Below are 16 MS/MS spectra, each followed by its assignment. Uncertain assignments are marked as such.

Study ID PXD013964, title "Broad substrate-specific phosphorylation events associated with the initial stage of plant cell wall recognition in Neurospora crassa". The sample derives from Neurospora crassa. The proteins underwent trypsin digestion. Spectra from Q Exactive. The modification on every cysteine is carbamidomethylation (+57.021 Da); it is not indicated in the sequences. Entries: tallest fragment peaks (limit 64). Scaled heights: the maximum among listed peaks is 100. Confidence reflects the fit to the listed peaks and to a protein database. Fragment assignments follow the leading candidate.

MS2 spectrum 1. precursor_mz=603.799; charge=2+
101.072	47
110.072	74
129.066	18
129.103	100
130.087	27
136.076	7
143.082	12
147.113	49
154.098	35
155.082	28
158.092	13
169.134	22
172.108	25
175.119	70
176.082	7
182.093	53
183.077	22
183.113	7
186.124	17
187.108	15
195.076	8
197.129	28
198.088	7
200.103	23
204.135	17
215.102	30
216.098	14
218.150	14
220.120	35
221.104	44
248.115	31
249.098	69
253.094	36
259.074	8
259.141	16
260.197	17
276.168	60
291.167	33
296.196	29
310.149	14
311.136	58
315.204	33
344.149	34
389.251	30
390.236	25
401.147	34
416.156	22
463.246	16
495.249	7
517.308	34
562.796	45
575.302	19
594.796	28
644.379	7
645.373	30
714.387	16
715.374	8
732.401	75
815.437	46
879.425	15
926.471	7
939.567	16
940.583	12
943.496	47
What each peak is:
y6 732.401
y1 175.119
y2 276.168
b3-NH3 311.136
b2-H2O 182.093
y8-CH4SO 943.496
a1 101.072
y7-CH4SO 815.437
y4 517.308
y5 645.373
y3 389.251
parent-H2O²⁺ 594.796
a2 172.108
b2 200.103
b2-NH3 183.077
y6-H2O 714.387
y2-NH3 259.141
y7 879.425
b3-H2O 310.149
y1-NH3 158.092
y6-NH3 715.374
y8-H2O²⁺ 495.249
Putative peptide: QAQM(+15.99)SQQITR (0.99)
Monoisotopic mass: 1205.5823 Da; Protein's organism: Neurospora crassa

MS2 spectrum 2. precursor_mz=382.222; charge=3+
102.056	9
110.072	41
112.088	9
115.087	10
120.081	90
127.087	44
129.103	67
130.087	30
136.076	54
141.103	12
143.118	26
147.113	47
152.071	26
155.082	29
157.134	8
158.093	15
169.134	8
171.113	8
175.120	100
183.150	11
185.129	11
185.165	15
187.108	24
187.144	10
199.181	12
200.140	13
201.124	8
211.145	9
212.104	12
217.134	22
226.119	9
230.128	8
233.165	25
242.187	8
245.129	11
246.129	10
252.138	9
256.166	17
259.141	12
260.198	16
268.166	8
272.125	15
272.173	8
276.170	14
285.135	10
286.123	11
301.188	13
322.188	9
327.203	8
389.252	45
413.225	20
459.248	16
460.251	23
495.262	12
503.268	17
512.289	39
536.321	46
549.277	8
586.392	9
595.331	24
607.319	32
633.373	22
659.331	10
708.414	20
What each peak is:
y1 175.120
immonium F 120.081
y4 536.321
y3 389.252
b5 512.289
y5 633.373
y1-NH3 158.093
y2 276.170
b3 301.188
b2 200.140
y2-NH3 259.141
b5-NH3 495.262
immonium R-NH3 112.088
Putative peptide: KATPNPFLTR (0.99)
Monoisotopic mass: 1143.6400 Da; Protein's organism: Neurospora crassa

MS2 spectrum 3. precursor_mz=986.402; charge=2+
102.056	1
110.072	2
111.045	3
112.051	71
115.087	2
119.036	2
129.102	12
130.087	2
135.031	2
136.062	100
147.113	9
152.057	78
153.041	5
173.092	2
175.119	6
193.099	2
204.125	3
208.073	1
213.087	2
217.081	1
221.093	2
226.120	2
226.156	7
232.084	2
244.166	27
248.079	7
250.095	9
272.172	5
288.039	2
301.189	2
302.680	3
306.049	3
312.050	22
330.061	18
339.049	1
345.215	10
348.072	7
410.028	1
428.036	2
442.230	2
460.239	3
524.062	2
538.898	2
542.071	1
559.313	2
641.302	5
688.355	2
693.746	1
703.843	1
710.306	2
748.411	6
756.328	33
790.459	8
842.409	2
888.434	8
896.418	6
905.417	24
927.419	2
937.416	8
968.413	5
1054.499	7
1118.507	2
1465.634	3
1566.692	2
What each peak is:
b7-H3PO4 756.328
y2 244.166
y1-H2O 129.102
y3 345.215
y1 147.113
parent-H3PO4²⁺ 937.416
y2-H2O 226.156
b9-H3PO4 968.413
b6-H3PO4 641.302
y4 460.239
y1-NH3 130.087
y10 1118.507
y4-H2O 442.230
y6 688.355
y5 559.313
immonium E 102.056
Putative peptide: S(+79.97)RNATEDPDAM(+15.99)EVDTPK (0.75); alternatively SRNAT(+79.97)EDPDAM(+15.99)EVDTPK (0.20)
Protein's organism: Neurospora crassa

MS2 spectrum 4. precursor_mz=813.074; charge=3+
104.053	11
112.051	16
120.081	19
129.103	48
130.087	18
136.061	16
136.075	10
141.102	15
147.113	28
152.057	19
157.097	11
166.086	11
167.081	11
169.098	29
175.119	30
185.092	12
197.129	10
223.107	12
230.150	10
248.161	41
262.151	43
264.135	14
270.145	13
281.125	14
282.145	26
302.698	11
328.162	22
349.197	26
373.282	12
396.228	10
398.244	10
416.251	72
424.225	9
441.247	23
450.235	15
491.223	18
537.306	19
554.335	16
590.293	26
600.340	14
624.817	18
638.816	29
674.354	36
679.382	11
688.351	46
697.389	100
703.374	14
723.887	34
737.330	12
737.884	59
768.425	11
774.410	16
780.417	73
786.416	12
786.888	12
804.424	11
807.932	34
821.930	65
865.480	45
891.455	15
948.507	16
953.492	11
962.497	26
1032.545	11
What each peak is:
y7 697.389
parent-H3PO4³⁺ 780.417
y4 416.251
b17-H3PO4²⁺ 821.930
b15-H3PO4²⁺ 737.884
y1-H2O 129.103
b14-H3PO4²⁺ 688.351
y9 865.480
y2 248.161
int(PA) 169.098
b13-H3PO4²⁺ 638.816
y1 147.113
int(PPS) 282.145
y7²⁺ 349.197
b20-H3PO4²⁺ 962.497
y1-NH3 130.087
int(PA-CO) 141.102
int(PAPPS) 450.235
y6 600.340
int(PPS-H2O) 264.135
int(PAT) 270.145
int(PS) 185.092
b16-H3PO4²⁺ 786.416
int(PS-CO) 157.097
y7-H2O 679.382
immonium M 104.053
y8 768.425
int(PS-H2O) 167.081
int(VP) 197.129
y2-H2O 230.150
y4-H2O 398.244
Putative peptide: AGSRERPS(+79.97)PPAGMVVPAPPSPATK (0.80); alternatively AGS(+79.97)RERPSPPAGMVVPAPPSPATK (0.10)
Protein's organism: Neurospora crassa

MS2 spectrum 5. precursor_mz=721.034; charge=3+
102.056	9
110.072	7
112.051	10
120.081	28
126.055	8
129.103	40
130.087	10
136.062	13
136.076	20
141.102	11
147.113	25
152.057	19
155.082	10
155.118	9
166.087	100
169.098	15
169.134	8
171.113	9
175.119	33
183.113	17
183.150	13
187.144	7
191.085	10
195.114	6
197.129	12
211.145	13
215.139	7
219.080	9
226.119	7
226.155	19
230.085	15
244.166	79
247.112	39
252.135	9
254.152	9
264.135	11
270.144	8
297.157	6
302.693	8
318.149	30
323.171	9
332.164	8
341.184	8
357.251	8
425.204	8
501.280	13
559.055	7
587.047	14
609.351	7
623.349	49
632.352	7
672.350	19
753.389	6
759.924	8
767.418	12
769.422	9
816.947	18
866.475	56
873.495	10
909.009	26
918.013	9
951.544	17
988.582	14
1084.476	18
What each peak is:
y8 866.475
b2 247.112
y1 175.119
b3 318.149
y17-H3PO4²⁺ 909.009
y15-H3PO4²⁺ 816.947
b2-CH4SO 183.113
y16-H3PO4²⁺ 873.495
b3-CH4SO 254.152
immonium E 102.056
y7 769.422
y14-H3PO4²⁺ 759.924
int(M(+15.99)AL) 332.164
Putative peptide: VM(+15.99)ALNSIVRQS(+79.97)PPPITGER (0.75); alternatively VM(+15.99)ALNS(+79.97)IVRQSPPPITGER (0.10)
Protein's organism: Neurospora crassa

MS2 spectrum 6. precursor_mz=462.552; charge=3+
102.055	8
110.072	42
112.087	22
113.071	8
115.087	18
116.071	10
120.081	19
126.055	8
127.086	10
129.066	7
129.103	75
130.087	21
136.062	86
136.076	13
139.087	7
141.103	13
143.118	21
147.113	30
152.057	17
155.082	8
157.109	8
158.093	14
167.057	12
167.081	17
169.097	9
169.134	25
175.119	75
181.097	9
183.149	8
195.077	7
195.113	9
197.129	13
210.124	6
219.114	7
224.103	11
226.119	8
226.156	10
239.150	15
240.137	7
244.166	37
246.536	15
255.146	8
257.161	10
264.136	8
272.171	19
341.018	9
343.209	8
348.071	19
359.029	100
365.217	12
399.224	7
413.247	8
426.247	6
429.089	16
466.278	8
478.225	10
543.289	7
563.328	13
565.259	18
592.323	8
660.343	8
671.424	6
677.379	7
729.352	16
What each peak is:
y1 175.119
immonium R-NH3 112.087
y5 565.259
y1-NH3 158.093
y4 478.225
b2-NH3²⁺ 127.086
y1-H2O 157.109
y6-H2O 660.343
immonium E 102.055
b4-H3PO4 426.247
Putative peptide: RLSS(+79.97)PSLSSSER (0.40); alternatively RLSSPS(+79.97)LSSSER (0.25); alternatively RLS(+79.97)SPSLSSSER (0.20)
Protein's organism: Neurospora crassa

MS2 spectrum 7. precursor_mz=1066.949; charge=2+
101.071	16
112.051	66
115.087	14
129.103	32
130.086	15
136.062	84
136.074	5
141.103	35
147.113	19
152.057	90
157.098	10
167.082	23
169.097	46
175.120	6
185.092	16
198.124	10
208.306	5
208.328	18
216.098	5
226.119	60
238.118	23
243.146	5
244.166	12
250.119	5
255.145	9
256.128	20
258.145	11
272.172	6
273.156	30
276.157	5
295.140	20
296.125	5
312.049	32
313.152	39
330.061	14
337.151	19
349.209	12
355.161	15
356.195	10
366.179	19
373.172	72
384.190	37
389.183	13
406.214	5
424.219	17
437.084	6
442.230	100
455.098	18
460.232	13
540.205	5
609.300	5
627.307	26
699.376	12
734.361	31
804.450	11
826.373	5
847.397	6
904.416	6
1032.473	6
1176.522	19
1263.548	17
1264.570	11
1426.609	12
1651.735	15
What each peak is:
y4-H3PO4 442.230
int(GAP) 226.119
b2 169.097
int(PSQ) 313.152
b4 384.190
a2 141.103
y1-H2O 129.103
y7-H3PO4 627.307
b3-H2O 238.118
int(PSQ-H2O) 295.140
b3 256.128
y1 147.113
b4-H2O 366.179
y14-H3PO4 1176.522
y15-H3PO4 1263.548
immonium Q 101.071
y18-H3PO4 1651.735
y1-NH3 130.086
int(PQY) 389.183
y16-H3PO4 1426.609
y2-H2O 258.145
a4 356.195
y10-H3PO4 904.416
y12-H3PO4 1032.473
y9-H3PO4 847.397
y18-H3PO4²⁺ 826.373
immonium Y 136.074
int(SGA) 216.098
y2 276.157
y4 540.205
b6 609.300
Putative peptide: APSQPQYSGSGAGGYGGAPS(+79.97)EK (0.99)
Monoisotopic mass: 2131.8848 Da; Protein's organism: Neurospora crassa

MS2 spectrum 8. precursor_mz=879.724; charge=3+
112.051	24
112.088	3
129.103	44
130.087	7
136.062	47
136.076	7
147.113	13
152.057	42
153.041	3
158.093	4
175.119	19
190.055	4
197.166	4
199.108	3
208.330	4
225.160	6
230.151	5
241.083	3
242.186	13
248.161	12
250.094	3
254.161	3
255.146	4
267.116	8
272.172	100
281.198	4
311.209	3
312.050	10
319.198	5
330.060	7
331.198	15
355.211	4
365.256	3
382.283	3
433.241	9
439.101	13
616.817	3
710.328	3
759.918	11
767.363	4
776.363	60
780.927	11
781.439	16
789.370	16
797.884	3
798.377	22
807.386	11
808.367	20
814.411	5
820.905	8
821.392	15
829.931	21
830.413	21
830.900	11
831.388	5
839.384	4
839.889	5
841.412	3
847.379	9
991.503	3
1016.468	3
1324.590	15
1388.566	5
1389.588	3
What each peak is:
y1-H2O 129.103
b2 242.186
y1 147.113
y2 248.161
y4 433.241
y1-NH3 130.087
b2-NH3 225.160
y2-H2O 230.151
y3 319.198
immonium R-NH3 112.088
b3-H3PO4 311.209
y10 991.503
y20-H3PO4²⁺ 1016.468
Putative peptide: KLS(+79.97)VSGNNEQARDS(+79.97)GAETSINATK (0.55); alternatively KLS(+79.97)VS(+79.97)GNNEQARDSGAETSINATK (0.15); alternatively KLS(+79.97)VSGNNEQARDSGAET(+79.97)SINATK (0.05); alternatively KLS(+79.97)VSGNNEQARDSGAETS(+79.97)INATK (0.05)

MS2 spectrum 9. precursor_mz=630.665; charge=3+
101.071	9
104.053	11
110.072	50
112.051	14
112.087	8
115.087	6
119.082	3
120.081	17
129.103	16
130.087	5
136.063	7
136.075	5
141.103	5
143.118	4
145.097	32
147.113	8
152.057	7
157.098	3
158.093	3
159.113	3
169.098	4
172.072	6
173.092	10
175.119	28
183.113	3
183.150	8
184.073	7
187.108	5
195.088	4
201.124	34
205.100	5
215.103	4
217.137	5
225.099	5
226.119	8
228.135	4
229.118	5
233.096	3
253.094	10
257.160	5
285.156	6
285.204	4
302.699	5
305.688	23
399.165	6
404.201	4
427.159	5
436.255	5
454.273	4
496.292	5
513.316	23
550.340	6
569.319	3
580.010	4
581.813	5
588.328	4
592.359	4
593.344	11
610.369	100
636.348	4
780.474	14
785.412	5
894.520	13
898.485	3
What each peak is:
y5 610.369
y1 175.119
y4 513.316
y5²⁺ 305.688
y7 780.474
y8 894.520
y5-NH3 593.344
immonium M 104.053
immonium Q 101.071
immonium R-NH3 112.087
int(LNG) 285.156
b7-H3PO4 785.412
y4²⁺ 257.160
y4-NH3 496.292
int(LPPQ) 436.255
b2 285.204
y1-NH3 158.093
Putative peptide: RKS(+79.97)QATMLNGLPPQLR (0.50); alternatively RKSQAT(+79.97)MLNGLPPQLR (0.35)
Protein's organism: Neurospora crassa

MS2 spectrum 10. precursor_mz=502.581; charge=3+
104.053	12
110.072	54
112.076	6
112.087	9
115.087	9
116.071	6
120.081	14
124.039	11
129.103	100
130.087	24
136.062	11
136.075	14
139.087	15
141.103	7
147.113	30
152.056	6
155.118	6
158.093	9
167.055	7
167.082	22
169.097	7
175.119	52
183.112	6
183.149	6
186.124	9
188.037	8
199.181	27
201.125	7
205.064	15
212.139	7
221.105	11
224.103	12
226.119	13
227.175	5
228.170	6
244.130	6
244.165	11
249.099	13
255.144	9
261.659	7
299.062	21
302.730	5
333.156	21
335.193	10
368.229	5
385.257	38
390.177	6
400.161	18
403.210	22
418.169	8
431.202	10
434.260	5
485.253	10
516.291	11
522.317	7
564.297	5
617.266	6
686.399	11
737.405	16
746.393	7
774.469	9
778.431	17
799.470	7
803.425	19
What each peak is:
immonium H 110.072
y1 175.119
y3 385.257
y7 737.405
int(SVG-H2O) 226.119
immonium M 104.053
b5-H3PO4 485.253
b2 186.124
immonium R-NH3 112.087
y1-NH3 158.093
b3-H3PO4 255.144
y4 522.317
b2-NH3 169.097
y4²⁺ 261.659
int(SVG) 244.130
y3-NH3 368.229
Putative peptide: KGS(+79.97)VMSVGSAHPLR (0.80); alternatively KGSVMS(+79.97)VGSAHPLR (0.20)
Protein's organism: Neurospora crassa

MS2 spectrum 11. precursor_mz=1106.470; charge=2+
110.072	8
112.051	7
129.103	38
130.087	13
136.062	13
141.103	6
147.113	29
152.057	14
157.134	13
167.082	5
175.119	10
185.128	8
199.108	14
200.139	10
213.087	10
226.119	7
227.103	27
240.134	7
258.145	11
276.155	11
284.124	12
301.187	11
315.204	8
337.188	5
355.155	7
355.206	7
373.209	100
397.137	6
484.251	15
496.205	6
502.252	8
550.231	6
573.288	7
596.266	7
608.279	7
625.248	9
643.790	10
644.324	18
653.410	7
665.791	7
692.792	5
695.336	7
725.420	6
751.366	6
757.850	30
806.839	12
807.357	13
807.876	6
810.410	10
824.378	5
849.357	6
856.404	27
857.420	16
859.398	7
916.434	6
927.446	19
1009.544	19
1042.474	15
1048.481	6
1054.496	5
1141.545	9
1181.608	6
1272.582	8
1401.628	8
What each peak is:
y3 373.209
y1-H2O 129.103
y1 147.113
y8 856.404
y9 927.446
y6 644.324
y10 1042.474
y1-NH3 130.087
int(DAP) 284.124
b3 301.187
y2-H2O 258.145
y2 276.155
b2 200.139
y11 1141.545
y12 1272.582
y13 1401.628
y4 502.252
y5 573.288
y13-NH3²⁺ 692.792
Putative peptide: KATS(+79.97)EDVEMVDAPDAAEPEK (0.95); alternatively KAT(+79.97)SEDVEMVDAPDAAEPEK (0.05)
Monoisotopic mass: 2210.9290 Da; Protein's organism: Neurospora crassa

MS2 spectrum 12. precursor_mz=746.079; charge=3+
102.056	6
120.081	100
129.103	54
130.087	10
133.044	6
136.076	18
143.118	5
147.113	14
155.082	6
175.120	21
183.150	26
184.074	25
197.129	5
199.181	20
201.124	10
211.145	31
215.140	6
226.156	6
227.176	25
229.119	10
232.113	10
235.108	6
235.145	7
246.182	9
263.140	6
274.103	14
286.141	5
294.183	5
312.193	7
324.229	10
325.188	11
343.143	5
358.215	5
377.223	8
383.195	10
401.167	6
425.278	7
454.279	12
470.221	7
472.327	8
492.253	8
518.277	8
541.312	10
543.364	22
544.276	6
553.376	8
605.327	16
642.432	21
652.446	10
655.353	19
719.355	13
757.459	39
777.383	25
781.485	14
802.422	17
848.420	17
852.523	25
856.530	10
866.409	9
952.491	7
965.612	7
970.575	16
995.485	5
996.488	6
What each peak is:
y7 757.459
b2 227.176
y5 543.364
y1 175.120
y6 642.432
a2 199.181
y9 970.575
int(PLN) 325.188
y8 856.530
int(PGID) 383.195
y4 472.327
immonium C(cam) 133.044
int(GID) 286.141
Putative peptide: LLLSCPGIDSPLNVDVAALIR (0.90)
Monoisotopic mass: 2235.2297 Da; Protein's organism: Neurospora crassa

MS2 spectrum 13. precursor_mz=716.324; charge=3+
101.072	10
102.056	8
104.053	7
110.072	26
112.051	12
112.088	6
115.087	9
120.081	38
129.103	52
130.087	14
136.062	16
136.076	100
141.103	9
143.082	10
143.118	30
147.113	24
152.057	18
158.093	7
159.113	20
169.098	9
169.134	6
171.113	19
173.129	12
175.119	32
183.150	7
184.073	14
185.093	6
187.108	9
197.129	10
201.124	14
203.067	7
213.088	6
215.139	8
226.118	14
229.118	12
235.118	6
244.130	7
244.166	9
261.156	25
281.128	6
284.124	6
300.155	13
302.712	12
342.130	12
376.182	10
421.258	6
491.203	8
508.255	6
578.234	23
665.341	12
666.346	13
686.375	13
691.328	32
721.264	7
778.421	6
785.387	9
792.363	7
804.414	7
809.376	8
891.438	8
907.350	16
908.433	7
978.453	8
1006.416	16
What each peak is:
immonium Y 136.076
y1-H2O 129.103
y6 691.328
immonium H 110.072
y2 261.156
y1 147.113
y5 578.234
a2 159.113
b9 1006.416
b8 907.350
int(SI) 201.124
y1-NH3 130.087
int(LD) 229.118
int(SI-CO) 173.129
y3 376.182
b2 187.108
b2-H2O 169.098
y8 891.438
b8-H3PO4 809.376
y4 491.203
y2-NH3 244.130
y7 804.414
int(SD) 203.067
b9-H3PO4 908.433
Putative peptide: SVSTHS(+79.97)LDVYSSIISDDNK (0.40); alternatively SVS(+79.97)THSLDVYSSIISDDNK (0.30); alternatively SVST(+79.97)HSLDVYSSIISDDNK (0.15); alternatively S(+79.97)VSTHSLDVYSSIISDDNK (0.15)
Protein's organism: Neurospora crassa

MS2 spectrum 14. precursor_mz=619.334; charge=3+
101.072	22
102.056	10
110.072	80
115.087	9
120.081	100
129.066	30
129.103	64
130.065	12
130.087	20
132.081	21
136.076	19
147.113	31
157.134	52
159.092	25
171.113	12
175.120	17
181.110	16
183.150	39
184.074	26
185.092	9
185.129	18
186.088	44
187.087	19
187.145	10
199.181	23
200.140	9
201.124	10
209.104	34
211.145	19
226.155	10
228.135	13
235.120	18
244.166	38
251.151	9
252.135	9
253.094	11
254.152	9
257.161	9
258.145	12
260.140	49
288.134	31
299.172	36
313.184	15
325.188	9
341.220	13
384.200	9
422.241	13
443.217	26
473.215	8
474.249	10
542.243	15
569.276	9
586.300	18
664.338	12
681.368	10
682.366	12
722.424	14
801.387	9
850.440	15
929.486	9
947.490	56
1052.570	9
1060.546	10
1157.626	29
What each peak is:
y1-H2O 129.103
y8 947.490
a2 260.140
int(ANL) 299.172
b2 288.134
y1 147.113
y10 1157.626
immonium W 159.092
y1-NH3 130.087
b5 586.300
y7 850.440
int(PSVEE) 542.243
int(NLL) 341.220
y5 664.338
y8²⁺ 474.249
b6-H2O 681.368
immonium E 102.056
y8-H2O 929.486
b5-NH3 569.276
b4 473.215
Putative peptide: TWANLLPLPSVEEMKK (0.99)
Monoisotopic mass: 1854.9914 Da; Protein's organism: Neurospora crassa

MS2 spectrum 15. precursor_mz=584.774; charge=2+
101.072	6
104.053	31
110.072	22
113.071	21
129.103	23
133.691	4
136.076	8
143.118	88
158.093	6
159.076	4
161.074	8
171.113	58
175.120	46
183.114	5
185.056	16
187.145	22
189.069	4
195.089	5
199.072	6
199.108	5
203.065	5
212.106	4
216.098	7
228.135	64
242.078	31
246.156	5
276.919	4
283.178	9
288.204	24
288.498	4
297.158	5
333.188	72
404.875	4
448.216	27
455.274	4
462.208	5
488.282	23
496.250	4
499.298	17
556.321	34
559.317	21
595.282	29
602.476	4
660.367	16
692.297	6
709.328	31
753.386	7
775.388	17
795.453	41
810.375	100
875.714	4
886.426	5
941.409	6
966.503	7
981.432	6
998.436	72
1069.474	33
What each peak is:
y7 810.375
a2 143.118
y9 998.436
y3 333.188
b3 228.135
b2 171.113
y1 175.120
y10 1069.474
y6 709.328
immonium M 104.053
y5 595.282
y4 448.216
int(DS-H2O) 185.056
int(GM-CO) 161.074
int(TN) 216.098
y1-NH3 158.093
y6-NH3 692.297
y8 941.409
y2 246.156
int(DS) 203.065
y8-H2O²⁺ 462.208
int(GM) 189.069
int(SA) 159.076
Putative peptide: VAGMTNFDSAR (0.99)
Monoisotopic mass: 1167.5343 Da; Protein's organism: Neurospora crassa

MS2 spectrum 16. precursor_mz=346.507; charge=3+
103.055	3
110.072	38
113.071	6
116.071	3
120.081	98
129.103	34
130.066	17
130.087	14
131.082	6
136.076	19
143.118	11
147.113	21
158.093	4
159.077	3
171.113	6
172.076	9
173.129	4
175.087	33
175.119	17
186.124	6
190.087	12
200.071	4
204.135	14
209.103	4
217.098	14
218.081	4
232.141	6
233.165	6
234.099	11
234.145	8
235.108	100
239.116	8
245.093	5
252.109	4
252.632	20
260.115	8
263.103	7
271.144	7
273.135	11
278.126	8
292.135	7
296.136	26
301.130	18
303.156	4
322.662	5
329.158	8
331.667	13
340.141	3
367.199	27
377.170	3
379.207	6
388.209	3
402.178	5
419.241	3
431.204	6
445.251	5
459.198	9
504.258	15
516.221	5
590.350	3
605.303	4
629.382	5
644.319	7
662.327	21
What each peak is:
a2 235.108
immonium F 120.081
immonium H 110.072
y1-H2O 129.103
y3 367.199
int(GTH) 296.136
y6 662.327
y1 147.113
y4²⁺ 252.632
immonium Y 136.076
int(HY) 301.130
y4 504.258
y2 204.135
y1-NH3 130.087
y6²⁺ 331.667
int(LG-CO) 143.118
int(HY-CO) 273.135
int(GTHY) 459.198
int(TH) 239.116
int(GTH-H2O) 278.126
y6-H2O 644.319
b2 263.103
y7-H2O²⁺ 379.207
y2-H2O 186.124
int(LG) 171.113
int(GT-CO) 131.082
y6-H2O²⁺ 322.662
int(THY) 402.178
b2-H2O 245.093
y5²⁺ 303.156
y5 605.303
int(GT) 159.077
y7²⁺ 388.209
Putative peptide: DFLGTHYGK (0.99)
Monoisotopic mass: 1036.4978 Da; Protein's organism: Neurospora crassa